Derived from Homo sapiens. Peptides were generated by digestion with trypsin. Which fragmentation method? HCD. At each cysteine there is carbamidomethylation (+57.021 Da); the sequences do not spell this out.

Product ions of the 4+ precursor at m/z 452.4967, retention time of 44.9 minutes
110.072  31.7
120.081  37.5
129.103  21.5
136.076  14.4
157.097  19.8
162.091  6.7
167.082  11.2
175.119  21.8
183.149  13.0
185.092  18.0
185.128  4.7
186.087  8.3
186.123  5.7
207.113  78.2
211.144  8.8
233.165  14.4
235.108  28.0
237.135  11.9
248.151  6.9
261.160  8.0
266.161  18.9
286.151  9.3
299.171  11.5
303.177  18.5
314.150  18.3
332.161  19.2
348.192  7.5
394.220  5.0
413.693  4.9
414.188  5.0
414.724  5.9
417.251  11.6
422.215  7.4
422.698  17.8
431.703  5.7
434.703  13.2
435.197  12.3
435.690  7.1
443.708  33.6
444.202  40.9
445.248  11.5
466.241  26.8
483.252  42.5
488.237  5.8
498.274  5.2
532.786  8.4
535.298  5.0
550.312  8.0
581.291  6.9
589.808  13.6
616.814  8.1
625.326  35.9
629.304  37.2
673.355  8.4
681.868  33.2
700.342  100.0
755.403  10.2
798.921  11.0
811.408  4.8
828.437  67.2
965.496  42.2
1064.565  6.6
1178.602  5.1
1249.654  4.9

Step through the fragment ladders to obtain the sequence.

For precursor m/z 452.4967 and charge 4+: neutral mass 1805.958 Da.

From the C-terminus, the y series, with water plus one proton (19.018) as its origin:
y1 175.119: +156.101 = R
y2 303.177: +128.058 = Q
y3 466.241: +163.064 = Y
y4 629.304: +163.063 = Y
y5 700.342: +71.038 = A
y6 828.437: +128.095 = K
y7 965.496: +137.059 = H
y8 1064.565: +99.069 = V
y9 1178.602: +114.037 = N
y10 1249.654: +71.052 = A
From the last y ion to the intact peptide (MH+): 557.31 = residues not identified by this step

b series, N-terminal residue first, counted from a proton (1.007):
b2 211.144: +210.137 = a gap (could be L/I + P, in either order)
b4 445.248: +234.104 = a gap (could be A + Y, or F + S, or H + P, in either order)

Between the cleavages of b 445.248 and y 1249.654, by the precursor mass: 113.07 = L/I

Together the steps give [210.137][234.104]LANVHKAYYQR, with each open stretch written as its mass. Each L may be isoleucine.

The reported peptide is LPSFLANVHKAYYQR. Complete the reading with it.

210.137: LP, 210.137 by calculation
234.104: SF, 234.100 by calculation
Whole peptide: calculated 1805.958 Da, measured 1805.958.

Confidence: near certain, 99%
Annotation:
- immonium H, 110.07
- immonium F, 120.08
- immonium Y, 136.08
- internal PS-28, 157.10
- internal PS-18, 167.08
- y1, 175.12
- a2, 183.15
- internal PS, 185.09
- internal LA, 185.13
- internal AN, 186.09
- internal SF-28, 207.11
- b2, 211.14
- internal FL-28, 233.17
- internal SF, 235.11
- internal VH, 237.14
- internal FL, 261.16
- internal HK, 266.16
- y2-17, 286.15
- internal LAN, 299.17
- y2, 303.18
- internal PSF-18, 314.15
- internal PSF, 332.16
- internal SFL, 348.19
- y6(2+), 414.72
- a4, 417.25
- internal ANVH, 422.22
- b4, 445.25
- y3, 466.24
- y7(2+), 483.25
- y8(2+), 532.79
- y9-17(2+), 581.29
- y9(2+), 589.81
- y10-17(2+), 616.81
- y10(2+), 625.33
- y4, 629.30
- y11-17(2+), 673.36
- y11(2+), 681.87
- y5, 700.34
- y12(2+), 755.40
- y13(2+), 798.92
- y6-17, 811.41
- y6, 828.44
- y7, 965.50
- y8, 1064.57
- y9, 1178.60
- y10, 1249.65